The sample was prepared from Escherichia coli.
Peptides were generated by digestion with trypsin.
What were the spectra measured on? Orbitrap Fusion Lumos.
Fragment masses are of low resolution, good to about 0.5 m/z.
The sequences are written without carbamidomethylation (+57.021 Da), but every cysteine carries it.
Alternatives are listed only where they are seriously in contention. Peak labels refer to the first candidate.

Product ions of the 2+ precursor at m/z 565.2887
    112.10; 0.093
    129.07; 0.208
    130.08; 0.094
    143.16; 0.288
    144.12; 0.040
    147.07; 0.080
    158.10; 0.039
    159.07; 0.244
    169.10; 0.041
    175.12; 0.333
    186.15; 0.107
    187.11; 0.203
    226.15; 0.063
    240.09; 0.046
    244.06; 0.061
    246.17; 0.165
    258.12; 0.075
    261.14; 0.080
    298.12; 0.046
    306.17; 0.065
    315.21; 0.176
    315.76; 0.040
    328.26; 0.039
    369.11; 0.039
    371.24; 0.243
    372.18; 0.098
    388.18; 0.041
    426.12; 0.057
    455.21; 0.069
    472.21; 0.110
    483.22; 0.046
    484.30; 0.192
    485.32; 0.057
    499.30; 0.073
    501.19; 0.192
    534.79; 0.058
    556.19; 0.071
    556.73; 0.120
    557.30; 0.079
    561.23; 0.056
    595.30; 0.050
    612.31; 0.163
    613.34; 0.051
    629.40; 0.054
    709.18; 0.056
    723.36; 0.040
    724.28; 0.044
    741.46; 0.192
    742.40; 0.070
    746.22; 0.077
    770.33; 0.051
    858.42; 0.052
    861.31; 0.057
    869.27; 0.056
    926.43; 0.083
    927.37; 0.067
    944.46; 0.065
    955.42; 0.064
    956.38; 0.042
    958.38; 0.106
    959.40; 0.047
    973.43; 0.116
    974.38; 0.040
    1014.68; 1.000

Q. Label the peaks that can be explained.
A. y1-NH3+ at 158.10, a2+ at 159.07, b2-H2O+ at 169.10, y1+ at 175.12, b2+ at 187.11, b3-H2O+ at 226.15, b3+ at 244.06, y5++ at 315.21, y3-NH3+ at 371.24, b4+ at 372.18, y3+ at 388.18, y8++ at 472.21, b5-H2O+ at 483.22, y4-NH3+ at 484.30, y4-NH3+ iso1 at 485.32, b5+ at 501.19, b6-NH3+ or y5-NH3+ at 612.31, b7-H2O+ at 724.28, y6-NH3+ at 741.46, b7+ at 742.40, y8-NH3+ at 926.43, b9+ at 955.42, b9+ iso1 at 956.38, y9+ at 1014.68

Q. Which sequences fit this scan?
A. DAGQEQLGRR [secure, 99%]

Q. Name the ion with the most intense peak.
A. m/z 1014.68 is assigned as y9+, that is, the last 9 residues (AGQEQLGRR), charge 1+.

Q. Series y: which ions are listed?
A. y1, y3, y5, y8 and y9.

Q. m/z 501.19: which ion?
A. The signal at m/z 501.19 is annotated b5+: the first 5 residues (DAGQE), charge 1+.

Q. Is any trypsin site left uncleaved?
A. Yes, 1; the enzyme did not cut after R9.